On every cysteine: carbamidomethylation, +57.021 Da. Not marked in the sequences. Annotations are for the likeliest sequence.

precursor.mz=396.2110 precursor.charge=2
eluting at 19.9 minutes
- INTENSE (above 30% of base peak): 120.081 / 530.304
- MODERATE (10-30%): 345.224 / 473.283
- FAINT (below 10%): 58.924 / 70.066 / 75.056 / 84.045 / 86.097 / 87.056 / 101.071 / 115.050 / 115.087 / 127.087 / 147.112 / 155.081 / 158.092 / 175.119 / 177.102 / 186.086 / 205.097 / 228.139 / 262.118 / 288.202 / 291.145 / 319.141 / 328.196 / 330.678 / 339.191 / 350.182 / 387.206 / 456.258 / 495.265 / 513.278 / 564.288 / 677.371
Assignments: 175.119 y1 +R | 288.202 y2 +I | 345.224 y3 +G | 473.283 y4 +Q | 530.304 y5 +G | 677.371 y6 +F | 339.191 y6++ | 115.050 b2 +GG | 262.118 b3 +F | 319.141 b4 +G | 158.092 y1-NH3 | 328.196 y3-NH3 | 456.258 y4-NH3 | 513.278 y5-NH3 | 330.678 y6-NH3++ | 87.056 a2 | 291.145 a4 | 387.206 prec-H2O++ | 177.102 int(GF-CO) | 186.086 int(GQ) | 205.097 int(GF) | 84.045 imm(Q-NH3) | 86.097 imm(L/I) | 101.071 imm(Q) | 120.081 imm(F)
Likeliest peptide: GGFGQGIR
Certainty: firm
Alternatives: none
Modified residues: none
Precursor error: -1.4 ppm
Intensity explained: 92%
Backbone bonds with an ion: 6 of 7
Organism: Homo sapiens
Observed mass: 790.407 Da

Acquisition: Sample origin: Homo sapiens. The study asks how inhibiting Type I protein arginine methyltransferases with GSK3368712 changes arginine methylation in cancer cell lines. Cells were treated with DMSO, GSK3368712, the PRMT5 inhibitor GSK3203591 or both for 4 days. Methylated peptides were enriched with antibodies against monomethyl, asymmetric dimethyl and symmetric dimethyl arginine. Proteins were cut into peptides with trypsin. Fragmentation by HCD.